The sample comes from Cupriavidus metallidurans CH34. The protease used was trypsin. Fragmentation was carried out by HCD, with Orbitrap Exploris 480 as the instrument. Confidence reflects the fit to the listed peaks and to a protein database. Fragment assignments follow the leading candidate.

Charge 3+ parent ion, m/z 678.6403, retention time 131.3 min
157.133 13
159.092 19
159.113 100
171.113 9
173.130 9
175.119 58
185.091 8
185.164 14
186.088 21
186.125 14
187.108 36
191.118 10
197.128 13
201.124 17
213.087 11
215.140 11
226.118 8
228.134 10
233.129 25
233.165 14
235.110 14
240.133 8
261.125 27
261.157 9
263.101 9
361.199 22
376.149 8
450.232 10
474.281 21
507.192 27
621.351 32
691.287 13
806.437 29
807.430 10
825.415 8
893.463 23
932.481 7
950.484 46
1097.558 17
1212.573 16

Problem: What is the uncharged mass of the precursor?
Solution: Evaluating 3 × (m/z − 1.00728) gives 2032.899 Da.

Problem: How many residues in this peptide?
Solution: Residue count: 17.

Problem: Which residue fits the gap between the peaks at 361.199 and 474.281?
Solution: The gap amounts to 113.082; the matching residue is leucine or isoleucine (L/I) at residue mass 113.084.

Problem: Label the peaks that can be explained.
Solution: 159.113 a_2 | 175.119 y_1 | 950.484 y_8 | 187.108 b_2 | 621.351 y_4 | 806.437 y_6 | 261.125 PY internal | 507.192 DPYM internal | 233.129 PY-CO internal | 893.463 y_7 | 361.199 y_2 | 474.281 y_3 | 186.088 GQ internal | 159.092 imm W | 1097.558 y_9 | 1212.573 y_10 | 235.110 DF-CO internal | 233.165 FI-CO internal | 691.287 b_6 | 213.087 DP internal | 261.157 FI internal | 263.101 DF internal | 376.149 DPY internal | 185.091 DP-CO internal | 932.481 y_8-H2O

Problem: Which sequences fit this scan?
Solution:
- SVEDPYMDFGSGQFIWR (almost certain, 99%)

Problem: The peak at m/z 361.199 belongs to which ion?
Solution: Ion: y_2. m/z: 361.199. Corresponds to the last 2 residues (WR), charge 1+.